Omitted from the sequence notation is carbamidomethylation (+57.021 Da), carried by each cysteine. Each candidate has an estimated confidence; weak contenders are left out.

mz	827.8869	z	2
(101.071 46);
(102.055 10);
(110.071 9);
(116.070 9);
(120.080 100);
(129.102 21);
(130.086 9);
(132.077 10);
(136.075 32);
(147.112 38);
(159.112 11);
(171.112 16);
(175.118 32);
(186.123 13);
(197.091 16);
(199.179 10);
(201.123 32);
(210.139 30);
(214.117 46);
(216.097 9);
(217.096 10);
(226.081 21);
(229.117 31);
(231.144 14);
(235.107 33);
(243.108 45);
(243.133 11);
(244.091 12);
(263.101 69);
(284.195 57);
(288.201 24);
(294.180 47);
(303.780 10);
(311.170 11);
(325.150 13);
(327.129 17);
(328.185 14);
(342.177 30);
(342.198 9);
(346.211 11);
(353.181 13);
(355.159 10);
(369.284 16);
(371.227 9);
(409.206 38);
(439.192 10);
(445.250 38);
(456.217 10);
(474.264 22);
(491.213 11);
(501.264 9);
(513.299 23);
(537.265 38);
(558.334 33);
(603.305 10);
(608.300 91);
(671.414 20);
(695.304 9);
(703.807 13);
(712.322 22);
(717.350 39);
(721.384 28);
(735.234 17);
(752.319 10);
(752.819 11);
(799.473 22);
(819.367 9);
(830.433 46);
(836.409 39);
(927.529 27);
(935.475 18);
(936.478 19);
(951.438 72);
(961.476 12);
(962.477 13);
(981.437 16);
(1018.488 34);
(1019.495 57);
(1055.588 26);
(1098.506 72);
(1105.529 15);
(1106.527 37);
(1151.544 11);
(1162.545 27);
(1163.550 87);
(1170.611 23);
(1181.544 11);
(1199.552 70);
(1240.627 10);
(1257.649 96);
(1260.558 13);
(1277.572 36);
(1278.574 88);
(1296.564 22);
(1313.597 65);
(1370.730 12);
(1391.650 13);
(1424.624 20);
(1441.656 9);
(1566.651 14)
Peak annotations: 147.112: y1+ +K | 294.180: y2+ +F | 409.206: y3+ +D | 537.265: y4+ +Q | 608.300: y5+ +A | 721.384: y6+ +I | 836.409: y7+ +D | 951.438: y8+ +D | 1098.506: y9+ +F | 1199.552: y10+ +T | 1313.597: y11+ +N | 1441.656: y12+ +Q | 214.117: b2+ +VN | 342.177: b3+ +Q | 456.217: b4+ +N | 129.102: y1-H2O+ | 130.086: y1-NH3+ | 1181.544: y10-H2O+ | 1296.564: y11-NH3+ | 1424.624: y12-NH3+ | 712.322: y12-H2O++ | 197.091: b2-NH3+ | 325.150: b3-NH3+ | 439.192: b4-NH3+ | 186.123: a2+ | 491.213: FDDI internal | 101.071: Imm-Q | 120.080: Imm-F
Proposed sequence: VNQNTFDDIAQDFK
Confidence: 0.99
Modified residues: none
Elemental formula: C72H107N19O26
Intensity explained: 37%
Bonds covered: 12 of 13
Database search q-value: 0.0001
Observed mass: 1653.759 Da
Specificity: one end was not made by the enzyme
Order not shown by the fragments: V1-N2

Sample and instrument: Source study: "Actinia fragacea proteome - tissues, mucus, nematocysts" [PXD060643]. Species of origin: Actinia fragacea. Sample conditions: extract: SDT buffer protein extract, trypsin digest. The proteins underwent trypsin digestion. Mass spectrometer Q Exactive HF, fragmentation HCD.